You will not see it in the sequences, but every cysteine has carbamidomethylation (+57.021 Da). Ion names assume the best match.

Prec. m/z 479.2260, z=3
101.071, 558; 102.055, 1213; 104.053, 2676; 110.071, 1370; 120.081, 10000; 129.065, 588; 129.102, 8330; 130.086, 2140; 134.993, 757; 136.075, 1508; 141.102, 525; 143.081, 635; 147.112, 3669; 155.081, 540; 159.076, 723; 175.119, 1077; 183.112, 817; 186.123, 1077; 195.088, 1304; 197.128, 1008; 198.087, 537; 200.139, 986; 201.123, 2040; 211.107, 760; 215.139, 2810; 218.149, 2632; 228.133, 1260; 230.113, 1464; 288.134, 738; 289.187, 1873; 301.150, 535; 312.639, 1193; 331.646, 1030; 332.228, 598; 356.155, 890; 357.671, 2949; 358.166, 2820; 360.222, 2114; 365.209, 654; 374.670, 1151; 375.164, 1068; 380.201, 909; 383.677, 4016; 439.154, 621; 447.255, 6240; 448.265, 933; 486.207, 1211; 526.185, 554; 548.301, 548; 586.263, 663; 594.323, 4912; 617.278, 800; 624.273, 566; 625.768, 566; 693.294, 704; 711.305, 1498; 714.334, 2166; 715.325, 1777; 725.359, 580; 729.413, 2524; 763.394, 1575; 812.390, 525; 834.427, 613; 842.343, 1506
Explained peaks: y1 +K at 147.112, y2 +A at 218.149, y3 +A at 289.187, y4 +A at 360.222, y5 +S at 447.255, y6 +F at 594.323, y7 +M at 725.359, y8 +S at 812.390, y12²⁺ at 625.768, b2 +GK at 186.123, b4 +GH at 380.201, b6 +ED at 624.273, b6²⁺ at 312.639, b7 +S at 711.305, b7²⁺ at 356.155, b8 +M at 842.343, y1-H2O at 129.102, y1-NH3 at 130.086, y2-H2O at 200.139, y2-NH3 at 201.123, b7-H2O at 693.294, b9-H2O²⁺ at 486.207, internal AA at 143.081, internal SA at 159.076, internal GH at 195.088, internal SAA at 230.113, internal SAAA at 301.150, internal GHED at 439.154, imm. E at 102.055, imm. M at 104.053, imm. H at 110.071, imm. F at 120.081
Peptide: GKGHEDSMFSAAAK
Certainty: secure
Explained intensity: 63%; Taxon: Homo sapiens; Measured neutral mass: 1434.656 Da

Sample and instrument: Biological source: Homo sapiens. The sample: material: ejaculated spermatozoa. Digested with trypsin. These are HCD spectra.